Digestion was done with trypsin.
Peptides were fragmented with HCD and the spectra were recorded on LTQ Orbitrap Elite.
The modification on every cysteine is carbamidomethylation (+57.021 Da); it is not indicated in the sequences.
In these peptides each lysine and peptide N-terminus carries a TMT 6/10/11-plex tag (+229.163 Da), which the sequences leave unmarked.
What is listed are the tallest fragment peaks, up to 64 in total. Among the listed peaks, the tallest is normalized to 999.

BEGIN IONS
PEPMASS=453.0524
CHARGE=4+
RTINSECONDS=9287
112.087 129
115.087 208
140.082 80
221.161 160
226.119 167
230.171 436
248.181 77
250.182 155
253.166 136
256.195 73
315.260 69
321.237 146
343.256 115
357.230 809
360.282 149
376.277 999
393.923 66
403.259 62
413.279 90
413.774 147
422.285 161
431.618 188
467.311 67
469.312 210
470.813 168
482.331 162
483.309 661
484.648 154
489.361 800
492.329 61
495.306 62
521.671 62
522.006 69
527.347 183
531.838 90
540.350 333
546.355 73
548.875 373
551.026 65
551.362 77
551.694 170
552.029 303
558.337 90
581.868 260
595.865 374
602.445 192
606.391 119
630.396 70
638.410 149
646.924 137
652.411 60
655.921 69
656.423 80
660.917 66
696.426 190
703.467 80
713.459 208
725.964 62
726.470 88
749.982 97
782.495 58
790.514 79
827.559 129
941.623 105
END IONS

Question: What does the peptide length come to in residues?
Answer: It contains 11 residues.

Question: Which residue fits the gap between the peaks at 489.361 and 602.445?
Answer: For a gap of 113.084, the match is leucine or isoleucine (L/I), with residue mass 113.084.

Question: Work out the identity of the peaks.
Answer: y1 +K (376.277), y2 +L (489.361), y3 +L (602.445), y5 +PQ (827.559), y6++ +R (492.329), y7++ +I (548.875), y8++ +D (606.391), y9++ +V (655.921), b1 +L (343.256), b2++ +R (250.182), b4 +VD (713.459), b4++ (357.230), b5++ +I (413.774), b7++ +RP (540.350), b8+++ +Q (403.259), b9++ +L (660.917), y9-H2O++ (646.924), b2-NH3 (482.331), b4-NH3 (696.426), b6-NH3++ (483.309), b7-NH3++ (531.838), b8-NH3++ (595.865), b9-NH3++ (652.411), a1 (315.260), int PQ (226.119), int IRPQ (495.306), imm. R-NH3 (112.087), cleaved tag (230.171), y9++ M+1 (656.423)

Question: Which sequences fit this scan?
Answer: LRVDIRPQLLK 99%

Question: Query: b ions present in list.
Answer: b1, b2, b4, b5, b7, b8 and b9.

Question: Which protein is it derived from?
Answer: Heterochromatin protein 1-binding protein 3 (Hp1bp3, Q3TEA8), residues 292 to 302.